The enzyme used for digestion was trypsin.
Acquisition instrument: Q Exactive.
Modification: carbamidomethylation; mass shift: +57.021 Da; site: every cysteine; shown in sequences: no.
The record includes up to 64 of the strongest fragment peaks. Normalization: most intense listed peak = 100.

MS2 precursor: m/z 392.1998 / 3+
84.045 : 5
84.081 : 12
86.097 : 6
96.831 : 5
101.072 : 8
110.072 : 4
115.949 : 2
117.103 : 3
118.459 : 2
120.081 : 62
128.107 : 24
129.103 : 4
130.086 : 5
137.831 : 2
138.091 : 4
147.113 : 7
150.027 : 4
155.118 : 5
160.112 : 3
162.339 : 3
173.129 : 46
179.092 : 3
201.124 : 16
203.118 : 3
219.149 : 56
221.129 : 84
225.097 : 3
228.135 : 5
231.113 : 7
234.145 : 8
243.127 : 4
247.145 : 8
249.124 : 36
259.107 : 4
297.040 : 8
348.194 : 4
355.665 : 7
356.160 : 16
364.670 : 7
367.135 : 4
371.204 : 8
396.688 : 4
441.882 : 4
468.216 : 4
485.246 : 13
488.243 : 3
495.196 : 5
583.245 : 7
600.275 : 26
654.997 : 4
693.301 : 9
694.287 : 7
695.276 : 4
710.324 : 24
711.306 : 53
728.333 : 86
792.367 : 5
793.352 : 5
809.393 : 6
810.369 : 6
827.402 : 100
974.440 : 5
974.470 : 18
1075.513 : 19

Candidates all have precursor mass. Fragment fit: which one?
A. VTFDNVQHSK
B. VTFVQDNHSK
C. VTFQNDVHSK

VTFVQDNHSK, choice B. The b and y ions that match come to 8 for A, 13 for B and 8 for C.

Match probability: 99%
Identified fragments:
m/z 827.402: y(7)
m/z 728.333: y(6)
m/z 221.129: int TF-CO
m/z 120.081: imm. F
m/z 219.149: int FV-CO
m/z 711.306: y(6)-NH3
m/z 173.129: a(2)
m/z 249.124: int TF
m/z 600.275: y(5)
m/z 710.324: y(6)-H2O
m/z 1075.513: y(9)
m/z 974.470: y(8)
m/z 356.160: y(6)-NH3++
m/z 201.124: b(2)
m/z 485.246: y(4)
m/z 84.081: imm. K-NH3
m/z 371.204: y(3)
m/z 101.072: imm. Q
m/z 234.145: y(2)
m/z 247.145: int FV
m/z 583.245: y(5)-NH3
m/z 231.113: int TF-H2O
m/z 355.665: y(6)-H2O++
m/z 147.113: y(1)
m/z 364.670: y(6)++
m/z 810.369: y(7)-NH3
m/z 809.393: y(7)-H2O
m/z 84.045: imm. Q-NH3
m/z 130.086: y(1)-NH3
m/z 495.196: int QDNH
m/z 228.135: int VQ
m/z 129.103: y(1)-H2O
m/z 243.127: y(4)++
m/z 367.135: int DNH
m/z 348.194: b(3)
m/z 468.216: y(4)-NH3
m/z 110.072: imm. H
m/z 225.097: int HS